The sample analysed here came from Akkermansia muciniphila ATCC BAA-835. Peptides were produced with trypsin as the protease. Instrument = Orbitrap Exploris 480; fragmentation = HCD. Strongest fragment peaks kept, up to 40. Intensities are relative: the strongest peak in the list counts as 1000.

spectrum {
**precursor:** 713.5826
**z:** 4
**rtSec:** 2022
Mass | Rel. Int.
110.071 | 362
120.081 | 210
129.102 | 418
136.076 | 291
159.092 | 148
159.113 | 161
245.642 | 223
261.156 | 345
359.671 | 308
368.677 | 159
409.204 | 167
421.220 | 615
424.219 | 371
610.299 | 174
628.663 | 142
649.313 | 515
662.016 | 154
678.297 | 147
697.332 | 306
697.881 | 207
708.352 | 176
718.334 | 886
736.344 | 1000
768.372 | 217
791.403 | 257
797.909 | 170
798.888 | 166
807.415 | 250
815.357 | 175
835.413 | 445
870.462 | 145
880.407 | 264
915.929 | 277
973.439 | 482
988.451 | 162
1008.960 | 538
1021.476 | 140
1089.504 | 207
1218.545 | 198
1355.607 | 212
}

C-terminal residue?
Lysine (K)

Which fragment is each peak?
{"261.16": "y3", "424.22": "y4", "610.30": "y5", "697.33": "y6", "768.37": "y7", "988.45": "y9", "1089.50": "y10", "1218.55": "y11", "1355.61": "y12", "880.41": "y15++", "915.93": "y16++", "973.44": "y17++", "1008.96": "y18++", "421.22": "b3", "649.31": "b5", "736.34": "b6", "368.68": "b6++", "835.41": "b7", "1021.48": "b9", "129.10": "y1-H2O", "815.36": "y14-NH3++", "718.33": "b6-H2O", "359.67": "b6-H2O++", "409.20": "b7-H2O++", "708.35": "a6", "807.42": "a7", "110.07": "imm. H", "136.08": "imm. Y", "159.09": "imm. W"}

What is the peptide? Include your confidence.
1. RYTPMSVADALQYHETGYASWYGGK	0.99